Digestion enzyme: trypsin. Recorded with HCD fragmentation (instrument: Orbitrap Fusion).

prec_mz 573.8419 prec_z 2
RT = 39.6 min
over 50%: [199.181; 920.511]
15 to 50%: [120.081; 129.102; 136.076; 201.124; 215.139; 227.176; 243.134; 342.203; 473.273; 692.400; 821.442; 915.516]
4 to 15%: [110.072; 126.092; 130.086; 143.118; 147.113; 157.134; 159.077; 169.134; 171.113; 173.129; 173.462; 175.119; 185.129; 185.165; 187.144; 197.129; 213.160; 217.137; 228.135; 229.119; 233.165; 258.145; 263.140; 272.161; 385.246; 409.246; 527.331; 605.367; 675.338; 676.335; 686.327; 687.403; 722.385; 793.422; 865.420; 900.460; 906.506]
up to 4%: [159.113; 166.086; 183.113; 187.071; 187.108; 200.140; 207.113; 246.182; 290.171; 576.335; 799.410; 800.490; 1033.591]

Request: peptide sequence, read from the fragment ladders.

The neutral mass is 1145.669 Da for the 2+ precursor at m/z 573.8419.

y series, read from the C-terminus, starting from water plus a proton (19.018):
y1 147.113: +128.095 = K
y2 246.182: +99.069 = V
y3 409.246: +163.064 = Y
y5 605.367: +196.121 = possibly P + V (order not shown)
y6 692.400: +87.033 = S
y7 821.442: +129.042 = E
y8 920.511: +99.069 = V
y9 1033.591: +113.080 = L/I
Step from the last y ion to MH+: 113.09 = L/I

Together the steps give LLVES[gap 196.121]YVK, with each open stretch written as its mass. Mass does not tell L from I, so L stands for either.

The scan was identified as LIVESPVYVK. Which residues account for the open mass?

Gap 196.121 -> PV (196.121)
Calculated mass 1145.670 Da; observed 1145.669 Da.

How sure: 0.99
What each peak is: {"a2+": 199.181, "y8+": 920.511, "b2+": 227.176, "immonium Y": 136.076, "y7+": 821.442, "y6+": 692.400, "int(IVE)": 342.203, "y1-H2O+": 129.102, "int(VE-CO)": 201.124, "y1+": 147.113, "int(VE)": 229.119, "y5+": 605.367, "int(IV-CO)": 185.165, "y1-NH3+": 130.086, "y3+": 409.246, "int(PV)": 197.129, "int(IV)": 213.160, "int(VY)": 263.140, "int(PV-CO)": 169.134, "y9+": 1033.591, "y2+": 246.182}